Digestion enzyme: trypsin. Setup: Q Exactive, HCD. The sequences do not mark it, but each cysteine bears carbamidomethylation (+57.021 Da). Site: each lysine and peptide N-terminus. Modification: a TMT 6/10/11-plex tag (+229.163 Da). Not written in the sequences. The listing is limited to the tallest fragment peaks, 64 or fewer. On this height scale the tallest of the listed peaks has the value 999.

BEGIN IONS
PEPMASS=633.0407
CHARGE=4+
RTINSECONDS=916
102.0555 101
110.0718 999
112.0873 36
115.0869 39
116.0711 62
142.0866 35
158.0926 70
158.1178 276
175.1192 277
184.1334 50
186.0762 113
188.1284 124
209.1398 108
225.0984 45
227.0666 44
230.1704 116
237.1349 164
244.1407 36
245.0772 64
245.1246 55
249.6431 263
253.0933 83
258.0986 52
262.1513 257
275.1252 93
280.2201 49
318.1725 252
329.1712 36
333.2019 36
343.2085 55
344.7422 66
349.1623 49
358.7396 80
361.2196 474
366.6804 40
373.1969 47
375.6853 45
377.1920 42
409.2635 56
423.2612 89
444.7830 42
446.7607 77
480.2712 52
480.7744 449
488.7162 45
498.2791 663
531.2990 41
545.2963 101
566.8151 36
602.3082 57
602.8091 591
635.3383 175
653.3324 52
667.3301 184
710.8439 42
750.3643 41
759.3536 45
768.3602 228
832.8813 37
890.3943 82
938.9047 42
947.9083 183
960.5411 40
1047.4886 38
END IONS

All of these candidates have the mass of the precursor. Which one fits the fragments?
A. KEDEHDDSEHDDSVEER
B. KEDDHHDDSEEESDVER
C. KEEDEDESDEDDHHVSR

Pick C, KEEDEDESDEDDHHVSR. How many b and y ions match? 4 for A, 2 for B and 21 for C.

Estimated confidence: 99%
Assignments: 102.0555 (imm(E)), 110.0718 (imm(H)), 112.0873 (imm(R-NH3)), 158.0926 (y1-NH3), 175.1192 (y1), 209.1398 (int(HV-CO)), 225.0984 (int(DH-CO)), 227.0666 (int(ED-H2O)), 230.1704 (whole tag), 237.1349 (int(HV)), 244.1407 (y2-H2O), 245.0772 (int(ED)), 245.1246 (y2-NH3), 249.6431 (y4++), 253.0933 (int(DH)), 262.1513 (y2), 275.1252 (int(HH)), 318.1725 (y5++), 343.2085 (y3-H2O), 358.7396 (b2++), 361.2196 (y3), 366.6804 (y6-H2O++), 375.6853 (y6++), 423.2612 (b3++), 480.2712 (y4-H2O), 480.7744 (b4++), 488.7162 (y8-H2O++), 498.2791 (y4), 545.2963 (b5++), 602.8091 (b6++), 635.3383 (y5), 667.3301 (b7++), 710.8439 (b8++), 750.3643 (y6), 759.3536 (b9-H2O++), 768.3602 (b9++), 832.8813 (b10++), 890.3943 (b11++), 938.9047 (b12-H2O++), 947.9083 (b12++), 960.5411 (b4)